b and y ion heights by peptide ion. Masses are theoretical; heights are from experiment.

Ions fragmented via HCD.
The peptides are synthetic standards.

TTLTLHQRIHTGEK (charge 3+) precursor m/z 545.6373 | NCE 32
```
147.113 | 11 = y1
203.103 | 23 = b2
276.155 | 2 = y2
316.187 | 1 = b3
333.177 | 6 = y3
417.234 | 2 = b4
420.738 | 1 = y7 2+
434.225 | 12 = y4
484.767 | 7 = y8 2+
553.297 | 31 = y9 2+
571.283 | 5 = y5
601.344 | 4 = b10 2+
609.839 | 25 = y10 2+
651.867 | 9 = b11 2+
660.363 | 75 = y11 2+
667.377 | 1 = b6
680.378 | 1 = b12 2+
684.367 | 2 = y6
716.905 | 100 = y12 2+
744.900 | 3 = b13 2+
767.428 | 23 = y13 2+
795.436 | 3 = b7
840.469 | 3 = y7
968.527 | 5 = y8
1105.586 | 3 = y9
1218.670 | 1 = y10
```

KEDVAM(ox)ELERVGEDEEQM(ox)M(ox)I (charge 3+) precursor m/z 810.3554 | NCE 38
```
132.102 | 28 = y1
258.145 | 38 = b2
279.137 | 100 = y2
373.172 | 63 = b3
426.173 | 56 = y3
472.240 | 28 = b4
543.277 | 34 = b5
609.295 | 38 = b10 2+
690.313 | 17 = b6
751.861 | 18 = b13 2+
809.375 | 99 = b14 2+
873.896 | 68 = b15 2+
938.417 | 54 = b16 2+
1002.447 | 24 = b17 2+
```

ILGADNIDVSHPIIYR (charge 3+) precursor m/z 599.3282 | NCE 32
```
175.119 | 10 = y1
227.175 | 38 = b2
284.197 | 14 = b3
331.205 | 2 = y5 2+
338.182 | 14 = y2
355.234 | 2 = b4
399.735 | 4 = y6 2+
451.266 | 14 = y3
470.261 | 1 = b5
492.785 | 9 = y8 2+
550.298 | 19 = y9 2+
564.350 | 5 = y4
584.304 | 3 = b6
606.840 | 14 = y10 2+
661.403 | 97 = y5
663.862 | 22 = y11 2+
721.375 | 26 = y12 2+
756.894 | 12 = y13 2+
785.405 | 100 = y14 2+
798.462 | 32 = y6
841.947 | 24 = y15 2+
885.494 | 61 = y7
984.562 | 28 = y8
1099.589 | 71 = y9
1212.674 | 9 = y10
1232.627 | 4 = b12
1326.716 | 3 = y11
```

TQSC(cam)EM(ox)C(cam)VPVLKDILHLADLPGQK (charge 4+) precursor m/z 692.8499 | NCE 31
```
147.113 | 12 = y1
230.114 | 57 = b2
275.171 | 5 = y2
317.146 | 8 = b3
332.193 | 4 = y3
429.246 | 42 = y4
477.176 | 2 = b4
489.772 | 13 = y9 2+
542.330 | 29 = y5
546.314 | 4 = y10 2+
586.349 | 17 = y16 3+
602.856 | 6 = y11 2+
606.219 | 5 = b5
657.357 | 13 = y6
660.370 | 6 = y12 2+
721.727 | 4 = y19 3+
724.417 | 9 = y13 2+
728.394 | 33 = y7
753.254 | 4 = b6
764.741 | 2 = y20 3+
780.959 | 19 = y14 2+
818.085 | 7 = y21 3+
841.478 | 22 = y8
847.095 | 21 = y22 3+
879.020 | 100 = y16 2+
913.285 | 4 = b7
928.554 | 5 = y17 2+
978.537 | 17 = y9
1008.569 | 9 = y18 2+
1082.087 | 4 = y19 2+
1091.621 | 8 = y10
1146.608 | 3 = y20 2+
1204.705 | 3 = y11
1319.732 | 6 = y12
```

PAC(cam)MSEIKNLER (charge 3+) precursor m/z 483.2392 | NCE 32
```
169.097 | 20 = b2
175.119 | 27 = y1
304.162 | 8 = y2
329.128 | 24 = b3
330.195 | 14 = y5 2+
386.737 | 17 = y6 2+
417.246 | 19 = y3
451.259 | 1 = y7 2+
460.168 | 10 = b4
494.775 | 18 = y8 2+
516.236 | 2 = b9 2+
531.289 | 100 = y4
547.200 | 7 = b5
560.295 | 23 = y9 2+
640.310 | 58 = y10 2+
659.383 | 67 = y5
675.829 | 65 = y11 2+
676.243 | 9 = b6
772.468 | 26 = y6
789.327 | 4 = b7
901.510 | 14 = y7
988.542 | 42 = y8
1119.583 | 20 = y9
```

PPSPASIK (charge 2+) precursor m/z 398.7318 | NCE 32
```
147.113 | 31 = y1
195.113 | 7 = b2
258.163 | 7 = y5 2+
260.197 | 7 = y2
282.145 | 14 = b3
301.679 | 1 = y6 2+
347.229 | 14 = y3
350.205 | 35 = y7 2+
379.198 | 1 = b4
418.266 | 5 = y4
450.235 | 10 = b5
515.319 | 83 = y5
537.267 | 32 = b6
602.351 | 40 = y6
650.351 | 5 = b7
699.404 | 100 = y7
```

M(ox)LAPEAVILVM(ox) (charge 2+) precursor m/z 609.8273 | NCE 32
```
166.053 | 100 = y1
261.127 | 26 = b2
265.122 | 51 = y2
332.164 | 26 = b3
378.206 | 10 = y3
491.290 | 4 = y4
629.296 | 14 = b6
728.365 | 48 = b7
841.449 | 26 = b8
954.533 | 4 = b9
```

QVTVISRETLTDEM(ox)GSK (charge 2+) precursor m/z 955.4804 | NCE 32
```
147.113 | 60 = y1
228.134 | 74 = b2
234.145 | 44 = y2
291.166 | 83 = y3
329.182 | 40 = b3
428.250 | 17 = b4
438.202 | 50 = y4
567.244 | 50 = y5
672.362 | 12 = b12 2+
682.271 | 24 = y6
783.319 | 20 = y7
791.393 | 12 = y14 2+
810.401 | 16 = b14 2+
841.917 | 21 = y15 2+
896.403 | 15 = y8
1127.642 | 36 = b10
1228.690 | 24 = b11
1343.717 | 100 = b12
1472.759 | 67 = b13
1482.710 | 14 = y13
1619.795 | 25 = b14
1682.827 | 17 = y15
```

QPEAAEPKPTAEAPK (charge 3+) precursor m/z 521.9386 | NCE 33
```
147.113 | 19 = y1
226.119 | 14 = b2
244.166 | 51 = y2
258.145 | 3 = y5 2+
315.203 | 17 = y3
355.161 | 2 = b3
357.195 | 35 = y7 2+
421.243 | 7 = y8 2+
444.245 | 2 = y4
469.769 | 59 = y9 2+
515.282 | 9 = y5
534.290 | 5 = y10 2+
569.809 | 28 = y11 2+
605.327 | 34 = y12 2+
616.330 | 11 = y6
669.849 | 32 = y13 2+
709.352 | 3 = b14 2+
713.383 | 100 = y7
718.375 | 4 = y14 2+
841.478 | 3 = y8
938.531 | 18 = y9
```